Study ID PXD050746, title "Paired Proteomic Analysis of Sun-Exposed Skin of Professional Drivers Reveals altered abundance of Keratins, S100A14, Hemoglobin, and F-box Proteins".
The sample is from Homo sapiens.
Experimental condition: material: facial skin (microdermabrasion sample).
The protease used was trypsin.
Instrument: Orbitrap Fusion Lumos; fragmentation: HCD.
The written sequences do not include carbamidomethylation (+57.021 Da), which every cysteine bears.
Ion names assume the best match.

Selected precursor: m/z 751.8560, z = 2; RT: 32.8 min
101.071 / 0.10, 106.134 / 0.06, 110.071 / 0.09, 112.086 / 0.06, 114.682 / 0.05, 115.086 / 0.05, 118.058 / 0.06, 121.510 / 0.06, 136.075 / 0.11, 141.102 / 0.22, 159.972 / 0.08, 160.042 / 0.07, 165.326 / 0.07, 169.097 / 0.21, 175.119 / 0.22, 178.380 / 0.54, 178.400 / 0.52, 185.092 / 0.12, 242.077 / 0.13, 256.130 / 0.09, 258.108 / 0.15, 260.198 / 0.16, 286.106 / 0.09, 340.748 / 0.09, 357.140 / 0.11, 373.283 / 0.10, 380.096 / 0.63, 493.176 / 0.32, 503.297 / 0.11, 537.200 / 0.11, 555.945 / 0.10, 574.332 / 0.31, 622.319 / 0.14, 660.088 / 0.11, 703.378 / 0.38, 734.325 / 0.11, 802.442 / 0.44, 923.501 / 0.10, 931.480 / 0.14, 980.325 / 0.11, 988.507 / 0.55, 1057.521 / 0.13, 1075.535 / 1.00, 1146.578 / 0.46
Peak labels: Imm-Q at 101.071, Imm-R-NH3 at 112.086, internal PA-CO at 141.102, internal PA at 169.097, y1 at 175.119, b3-H2O at 242.077, internal PAS at 256.130, b4 at 357.140, y4 at 503.297, y5 at 574.332, y12^2+ at 622.319, y6 at 703.378, y7 at 802.442, y8 at 931.480, y9 at 988.507, y10-H2O at 1057.521, y10 at 1075.535, y11 at 1146.578
Candidate: GSDPASGEVEASQLR
Match confidence: near certain, 99%
Modifications: none; Formula: C60H99N19O26; Theoretical neutral mass: 1501.7009 Da; Precursor mass error: -2.3 ppm; Matched intensity: 54%; From protein: Transmembrane protein 40 (TMEM40, Q8WWA1)